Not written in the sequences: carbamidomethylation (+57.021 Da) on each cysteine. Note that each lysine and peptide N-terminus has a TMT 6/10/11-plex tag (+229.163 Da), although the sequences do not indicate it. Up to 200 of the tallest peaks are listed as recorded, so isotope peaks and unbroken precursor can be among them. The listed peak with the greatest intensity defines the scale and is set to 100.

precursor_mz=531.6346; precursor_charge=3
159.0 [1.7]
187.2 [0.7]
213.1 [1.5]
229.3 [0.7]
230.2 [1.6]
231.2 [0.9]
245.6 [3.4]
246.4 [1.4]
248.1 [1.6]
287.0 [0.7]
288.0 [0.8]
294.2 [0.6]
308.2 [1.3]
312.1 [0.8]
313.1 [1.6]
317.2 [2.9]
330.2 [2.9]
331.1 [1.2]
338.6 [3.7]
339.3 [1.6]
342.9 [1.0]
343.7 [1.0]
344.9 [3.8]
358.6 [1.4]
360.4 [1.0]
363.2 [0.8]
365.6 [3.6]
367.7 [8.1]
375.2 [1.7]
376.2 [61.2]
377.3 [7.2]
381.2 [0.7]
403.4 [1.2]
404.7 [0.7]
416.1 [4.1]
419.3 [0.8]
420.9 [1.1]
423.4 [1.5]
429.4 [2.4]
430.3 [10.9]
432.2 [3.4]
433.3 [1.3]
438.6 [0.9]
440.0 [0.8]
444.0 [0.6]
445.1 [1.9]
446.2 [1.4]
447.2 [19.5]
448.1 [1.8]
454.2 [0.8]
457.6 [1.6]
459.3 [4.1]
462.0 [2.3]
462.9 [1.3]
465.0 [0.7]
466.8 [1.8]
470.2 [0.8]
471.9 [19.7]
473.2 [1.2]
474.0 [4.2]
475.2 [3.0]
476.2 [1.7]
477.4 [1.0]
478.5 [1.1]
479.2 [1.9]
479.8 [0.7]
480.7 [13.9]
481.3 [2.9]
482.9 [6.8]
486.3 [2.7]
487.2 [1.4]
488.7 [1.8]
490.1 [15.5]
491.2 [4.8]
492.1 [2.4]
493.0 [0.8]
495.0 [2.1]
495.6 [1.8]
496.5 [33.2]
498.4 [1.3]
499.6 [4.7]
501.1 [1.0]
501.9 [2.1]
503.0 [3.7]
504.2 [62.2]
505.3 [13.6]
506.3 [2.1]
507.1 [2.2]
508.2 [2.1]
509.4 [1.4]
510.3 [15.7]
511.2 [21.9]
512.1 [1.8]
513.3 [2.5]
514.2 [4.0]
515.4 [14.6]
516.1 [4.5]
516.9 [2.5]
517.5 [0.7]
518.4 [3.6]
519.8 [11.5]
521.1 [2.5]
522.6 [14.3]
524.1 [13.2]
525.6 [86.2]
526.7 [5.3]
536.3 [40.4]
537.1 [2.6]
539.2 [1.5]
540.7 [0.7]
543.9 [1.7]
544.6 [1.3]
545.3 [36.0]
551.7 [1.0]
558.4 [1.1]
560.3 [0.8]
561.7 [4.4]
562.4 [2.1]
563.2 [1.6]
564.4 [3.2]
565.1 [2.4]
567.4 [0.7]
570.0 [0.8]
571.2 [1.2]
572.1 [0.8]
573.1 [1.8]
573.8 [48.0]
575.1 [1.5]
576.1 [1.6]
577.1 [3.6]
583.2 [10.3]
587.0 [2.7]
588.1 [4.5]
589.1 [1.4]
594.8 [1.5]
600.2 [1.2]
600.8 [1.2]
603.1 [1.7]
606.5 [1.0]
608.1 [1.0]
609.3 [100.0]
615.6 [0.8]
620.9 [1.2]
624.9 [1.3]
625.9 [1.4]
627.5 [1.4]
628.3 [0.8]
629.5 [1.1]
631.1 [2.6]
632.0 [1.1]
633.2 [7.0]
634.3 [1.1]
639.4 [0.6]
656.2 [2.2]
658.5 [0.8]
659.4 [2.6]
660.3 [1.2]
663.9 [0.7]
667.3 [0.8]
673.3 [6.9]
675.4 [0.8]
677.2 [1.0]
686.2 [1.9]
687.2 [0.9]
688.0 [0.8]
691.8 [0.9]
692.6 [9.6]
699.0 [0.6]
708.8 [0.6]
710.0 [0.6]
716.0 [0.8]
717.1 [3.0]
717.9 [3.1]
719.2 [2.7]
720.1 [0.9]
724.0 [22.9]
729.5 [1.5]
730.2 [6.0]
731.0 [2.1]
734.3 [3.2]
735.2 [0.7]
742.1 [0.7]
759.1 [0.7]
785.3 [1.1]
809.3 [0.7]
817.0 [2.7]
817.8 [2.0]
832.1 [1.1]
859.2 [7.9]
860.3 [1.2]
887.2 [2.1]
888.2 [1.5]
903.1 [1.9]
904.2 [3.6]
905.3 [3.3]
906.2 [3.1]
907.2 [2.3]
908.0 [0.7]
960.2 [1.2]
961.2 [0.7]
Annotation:
367.7: y5^2
376.2: y1
377.3: y1 M+1
416.1: b2
430.3: b6^2
447.2: y2
448.1: y2 M+1
471.9: b7-H2O^2
480.7: b7^2
504.2: y3
505.3: y3 M+1
525.6: precursor-H2O^3
536.3: b8-H2O^2
545.3: b8^2
573.8: b9^2
609.3: b10^2
633.2: y4
634.3: y4 M+1
734.3: y5
735.2: y5 M+1
Possible sequences:
1) SVSQVETEGAK [near certain, 99%]
Formula: C62[13C]8H119N15[15N]2O24
Theoretical neutral mass: 1591.8823 Da
Mass error: -0.2 ppm
Share of listed intensity explained: 52%
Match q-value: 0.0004
Taxon: Mus musculus
Observed mass: 1591.882 Da

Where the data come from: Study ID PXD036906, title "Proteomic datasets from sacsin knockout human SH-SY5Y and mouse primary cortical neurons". Sample: Mus musculus. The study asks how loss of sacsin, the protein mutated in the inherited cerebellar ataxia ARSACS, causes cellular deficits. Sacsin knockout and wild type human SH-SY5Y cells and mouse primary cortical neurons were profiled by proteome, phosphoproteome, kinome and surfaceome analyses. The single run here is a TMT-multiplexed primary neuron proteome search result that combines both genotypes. The proteins underwent trypsin digestion. How were the ions fragmented? By CID. Fragment m/z values are accurate only to about 0.5.